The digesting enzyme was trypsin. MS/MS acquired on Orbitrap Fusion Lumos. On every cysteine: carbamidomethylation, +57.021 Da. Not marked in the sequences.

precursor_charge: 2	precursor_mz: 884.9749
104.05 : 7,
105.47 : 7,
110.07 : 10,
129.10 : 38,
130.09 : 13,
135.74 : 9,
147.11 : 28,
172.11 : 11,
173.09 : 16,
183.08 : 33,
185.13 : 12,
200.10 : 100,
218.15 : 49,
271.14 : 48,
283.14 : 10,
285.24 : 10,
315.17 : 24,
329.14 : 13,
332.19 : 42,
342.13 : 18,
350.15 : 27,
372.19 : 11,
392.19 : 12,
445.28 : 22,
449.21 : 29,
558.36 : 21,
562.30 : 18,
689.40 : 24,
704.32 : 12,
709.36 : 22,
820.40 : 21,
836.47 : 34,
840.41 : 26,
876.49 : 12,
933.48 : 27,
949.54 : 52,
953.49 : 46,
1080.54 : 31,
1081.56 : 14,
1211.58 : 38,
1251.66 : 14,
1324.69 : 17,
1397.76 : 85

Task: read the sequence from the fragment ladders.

From precursor m/z 884.9749 and charge 2+, the neutral mass comes to 1767.935 Da.

From the C-terminus, the y series, with water plus one proton (19.018) as its origin:
y1 147.11: +128.09 = K
y2 218.15: +71.04 = A
y3 332.19: +114.04 = N
y4 445.28: +113.09 = L/I
y5 558.36: +113.08 = L/I
y6 689.40: +131.04 = M
y7 836.47: +147.07 = F
y8 949.54: +113.07 = L/I
y ion 1397.76: +448.22 = an unassigned stretch
The last y ion falls 371.18 short of MH+, which corresponds to an unassigned stretch

Beginning at a proton (1.007), read the b ions from the N-terminus:
b2 200.10: +199.09 = a gap that fits A + Q (order open)
b3 271.14: +71.04 = A
b4 372.19: +101.05 = T
b ion 820.40: +448.21 = an unassigned stretch
b ion 933.48: +113.08 = L/I
b ion 1080.54: +147.06 = F
b ion 1211.58: +131.04 = M

Putting the steps together: (199.09 Da)AT(448.21 Da)LFMLLNAK. This is not a full sequence. I and L are not distinguished.

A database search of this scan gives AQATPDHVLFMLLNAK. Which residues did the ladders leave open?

AQ accounts for the 199.09 gap (calc. 199.096).
PDHV accounts for the 448.21 gap (calc. 448.207).
Total: 1767.934 Da calculated, 1767.935 Da from the precursor.

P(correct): 99%
Assignments:
mz,ion
104.05,imm(M)
110.07,imm(H)
129.10,y1-H2O
130.09,y1-NH3
147.11,y1
172.11,a2
173.09,int AT
183.08,b2-NH3
200.10,b2
218.15,y2
271.14,b3
315.17,y3-NH3
332.19,y3
350.15,int PDH
372.19,b4
445.28,y4
449.21,int PDHV
558.36,y5
562.30,int PDHVL
689.40,y6
709.36,int PDHVLF
820.40,b8
836.47,y7
933.48,b9
949.54,y8
1080.54,b10
1211.58,b11
1324.69,b12
1397.76,y12